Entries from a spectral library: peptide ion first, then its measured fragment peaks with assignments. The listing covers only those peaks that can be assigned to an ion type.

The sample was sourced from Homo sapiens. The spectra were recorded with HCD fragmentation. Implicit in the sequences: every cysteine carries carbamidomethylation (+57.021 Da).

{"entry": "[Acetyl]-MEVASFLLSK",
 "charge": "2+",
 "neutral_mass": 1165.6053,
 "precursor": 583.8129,
 "ions": [[120.0812,48,"immonium F"],[129.1028,49,"y1-H2O+"],[146.0639,370,"a1+"],[147.1131,66,"y1+"],[174.0589,632,"b1+"],[183.1134,117,"int LS-H2O"],[201.1241,185,"int LS"],[211.1084,43,"int EV-H2O"],[216.1351,43,"y2-H2O+"],[229.1185,54,"int EV"],[234.1455,302,"y2+"],[235.1087,52,"int SF"],[288.1353,76,"int ASF-H2O"],[303.1017,804,"b2+"],[306.1455,74,"int ASF"],[347.2298,263,"y3+"],[348.1921,105,"int SFL"],[374.1751,91,"a3+"],[402.1702,309,"b3+"],[419.2296,141,"int ASFL"],[460.3141,193,"y4+"],[473.2084,88,"b4+"],[542.2304,79,"b5-H2O+"],[607.3835,214,"y5+"],[689.2964,48,"b6-H2O+"],[694.4152,541,"y6+"],[747.4411,62,"y7-H2O+"],[765.4519,999,"y7+"],[864.5206,364,"y8+"],[975.5524,47,"y9-H2O+"],[993.5640,185,"y9+"]]}
Certainty: high, 99%

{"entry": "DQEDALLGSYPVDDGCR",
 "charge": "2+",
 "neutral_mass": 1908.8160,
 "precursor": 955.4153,
 "ions": [[244.0934,70,"b2+"],[392.1728,370,"y3+"],[488.1609,76,"b4+"],[507.2021,142,"y4+"],[559.2009,221,"b5+"],[672.2853,177,"b6+"],[818.3456,601,"y7+"],[981.4114,202,"y8+"],[1068.4447,220,"y9+"],[1125.4636,999,"y10+"],[1238.5448,647,"y11+"],[1351.6226,248,"y12+"],[1422.6885,72,"y13+"]]}
Certainty: high, 99%

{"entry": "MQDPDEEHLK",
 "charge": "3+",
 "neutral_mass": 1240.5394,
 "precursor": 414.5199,
 "ions": [[110.0718,349,"immonium H"],[129.1026,437,"y1-H2O+"],[130.0866,343,"y1-NH3+"],[147.1131,440,"y1+"],[185.0924,367,"int DP-CO"],[213.0874,600,"int DP"],[243.0802,263,"b2-NH3+"],[244.0935,331,"int QD"],[249.0983,181,"int EH-H2O"],[251.1506,384,"int HL"],[260.1061,261,"b2+"],[260.1971,361,"y2+"],[267.1089,164,"int EH"],[319.1690,196,"y5-H2O++"],[342.1296,147,"int PDE"],[375.1335,252,"b3+"],[378.1425,268,"int EEH-H2O"],[380.1934,169,"int EHL"],[396.1518,224,"int EEH"],[397.2565,354,"y3+"],[425.2101,225,"y7-H2O++"],[434.2148,999,"y7++"],[508.2883,196,"y4-H2O+"],[509.2338,150,"int EEHL"],[511.1797,231,"int DEEH"],[526.3029,274,"y4+"],[547.2443,136,"y9-NH3++"],[608.2321,416,"int PDEEH"],[637.3328,268,"y5-H2O+"],[655.3417,537,"y5+"],[721.3129,308,"int PDEEHL"],[770.3695,858,"y6+"],[867.4222,571,"y7+"]]}
Certainty: high, 99%